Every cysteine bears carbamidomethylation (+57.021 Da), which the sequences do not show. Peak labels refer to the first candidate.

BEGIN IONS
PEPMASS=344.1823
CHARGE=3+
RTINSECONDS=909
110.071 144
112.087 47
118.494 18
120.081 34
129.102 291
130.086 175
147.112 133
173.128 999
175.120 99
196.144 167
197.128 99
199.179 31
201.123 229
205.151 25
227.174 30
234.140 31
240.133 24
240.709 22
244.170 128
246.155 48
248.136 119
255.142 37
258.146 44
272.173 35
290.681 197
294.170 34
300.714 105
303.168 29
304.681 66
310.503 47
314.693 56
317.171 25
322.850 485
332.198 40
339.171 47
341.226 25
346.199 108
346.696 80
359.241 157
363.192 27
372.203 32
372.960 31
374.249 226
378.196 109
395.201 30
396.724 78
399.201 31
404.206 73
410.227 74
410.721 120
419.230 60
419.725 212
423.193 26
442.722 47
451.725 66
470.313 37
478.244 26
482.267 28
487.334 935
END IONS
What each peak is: 112.087 immonium R-NH3 | 129.102 y(1)-H2O | 130.086 y(1)-NH3 | 147.112 y(1) | 248.136 b(4)²⁺ | 258.146 y(2)-H2O | 304.681 b(5)²⁺ | 314.693 y(5)-CH4SO²⁺ | 322.850 precursor-CH4SO³⁺ | 339.171 b(3) | 346.696 y(5)²⁺ | 378.196 b(6)²⁺ | 395.201 y(6)²⁺ | 423.193 y(3) | 442.722 b(7)²⁺ | 478.244 b(4)-NH3
Top candidate: QID(-18.01)RIM(+15.99)EK
Estimated confidence: 0.35

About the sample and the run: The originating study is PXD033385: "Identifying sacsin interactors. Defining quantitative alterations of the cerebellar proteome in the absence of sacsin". Species listed for the study: Homo sapiens and Mus musculus. Sample conditions: strain: C57BL/6; material: cerebellum; genotype: wild type; extract: whole tissue lysate (8 M urea); method: Orbitrap Exploris 480. The proteins underwent trypsin digestion. Method used for fragmentation: HCD.